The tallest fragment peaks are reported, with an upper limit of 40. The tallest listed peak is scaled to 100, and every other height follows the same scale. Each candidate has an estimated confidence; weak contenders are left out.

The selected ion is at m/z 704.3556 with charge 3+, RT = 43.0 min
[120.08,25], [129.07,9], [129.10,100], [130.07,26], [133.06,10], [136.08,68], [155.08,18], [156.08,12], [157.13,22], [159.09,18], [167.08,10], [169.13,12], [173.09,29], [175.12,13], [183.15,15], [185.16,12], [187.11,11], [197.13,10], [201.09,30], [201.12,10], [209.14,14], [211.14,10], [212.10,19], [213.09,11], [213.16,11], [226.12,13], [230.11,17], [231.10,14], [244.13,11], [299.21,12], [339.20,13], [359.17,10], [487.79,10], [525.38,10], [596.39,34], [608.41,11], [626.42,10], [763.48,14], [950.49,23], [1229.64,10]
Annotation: 596.39 (y5), 1229.64 (y11), 201.09 (b2), 129.10 (y1-H2O), 173.09 (a2), 339.20 (int(PLQ)), 136.08 (Imm-Y)
Candidate: AEIDDPLQNGGYQNPPRVK, 60%; other, 40%

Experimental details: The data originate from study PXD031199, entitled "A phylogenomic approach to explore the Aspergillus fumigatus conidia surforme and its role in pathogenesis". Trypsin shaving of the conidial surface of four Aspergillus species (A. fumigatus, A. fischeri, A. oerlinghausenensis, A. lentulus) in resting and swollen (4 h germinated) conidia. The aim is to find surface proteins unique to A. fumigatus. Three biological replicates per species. Digestion: trypsin. Acquisition instrument: Q Exactive HF.